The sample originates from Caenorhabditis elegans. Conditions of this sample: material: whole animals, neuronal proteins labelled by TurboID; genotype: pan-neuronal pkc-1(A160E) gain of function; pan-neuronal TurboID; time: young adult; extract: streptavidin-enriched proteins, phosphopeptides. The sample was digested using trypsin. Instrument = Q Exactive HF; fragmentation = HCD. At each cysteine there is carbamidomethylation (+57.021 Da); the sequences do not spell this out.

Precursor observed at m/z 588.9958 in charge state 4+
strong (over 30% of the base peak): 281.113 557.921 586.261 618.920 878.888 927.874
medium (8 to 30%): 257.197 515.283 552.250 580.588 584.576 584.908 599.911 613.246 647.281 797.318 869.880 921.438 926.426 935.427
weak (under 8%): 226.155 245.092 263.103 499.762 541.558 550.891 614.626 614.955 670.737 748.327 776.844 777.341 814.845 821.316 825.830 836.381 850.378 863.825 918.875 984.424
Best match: (ac)-LCQVCGAEGPEPHFGGIS(ph)CR - 60%
Precursor neutral mass: 2351.954 Da
Fragment ions:
| m/z | ion |
|---|---|
| 869.880 | b(16)++ |
| 926.426 | b(17)++ |
| 797.318 | y(14)++ |
| 777.341 | y(15)-H3PO4++ isotope |
| 550.891 | y(15)+++ |
| 825.830 | y(15)++ |
| 748.327 | y(14)-H3PO4++ |
| 776.844 | y(15)-H3PO4++ |